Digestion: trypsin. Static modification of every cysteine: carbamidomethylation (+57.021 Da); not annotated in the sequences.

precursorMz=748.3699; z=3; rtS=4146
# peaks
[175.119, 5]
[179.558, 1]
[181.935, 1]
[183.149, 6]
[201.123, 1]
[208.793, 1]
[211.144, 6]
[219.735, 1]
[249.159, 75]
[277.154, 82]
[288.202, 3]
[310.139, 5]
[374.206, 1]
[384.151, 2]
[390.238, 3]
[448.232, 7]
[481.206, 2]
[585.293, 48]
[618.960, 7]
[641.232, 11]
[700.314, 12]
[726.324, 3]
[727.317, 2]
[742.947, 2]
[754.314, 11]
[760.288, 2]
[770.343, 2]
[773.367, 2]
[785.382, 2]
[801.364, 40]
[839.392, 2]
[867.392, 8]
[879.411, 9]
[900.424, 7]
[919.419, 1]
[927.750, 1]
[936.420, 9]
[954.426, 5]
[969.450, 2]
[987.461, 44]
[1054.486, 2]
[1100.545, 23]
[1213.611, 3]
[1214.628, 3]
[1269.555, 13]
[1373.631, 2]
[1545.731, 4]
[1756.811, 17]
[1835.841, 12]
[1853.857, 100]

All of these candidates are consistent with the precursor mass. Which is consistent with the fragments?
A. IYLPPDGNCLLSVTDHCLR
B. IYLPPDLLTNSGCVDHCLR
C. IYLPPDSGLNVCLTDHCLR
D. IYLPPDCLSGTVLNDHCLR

IYLPPDGNCLLSVTDHCLR (A). The number of matched b and y ions is 13 for A, 9 for B, 10 for C and 9 for D.

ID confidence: 99%
Labelled peaks:
mz,ion
175.119,y1+
183.149,int(LP-CO)
201.123,int(LS)
211.144,int(LP)
249.159,a2+
277.154,b2+
288.202,y2+
310.139,int(PPD)
374.206,int(YLP)
384.151,int(PDGN)
390.238,b3+
448.232,y3+
481.206,int(PPDGN)
585.293,y4+
641.232,int(PPDGNC)
700.314,y5+
801.364,y6+
900.424,y7+
969.450,y8-H2O+
987.461,y8+
1100.545,y9+
1756.811,y15+
1835.841,y16-H2O+
1853.857,y16+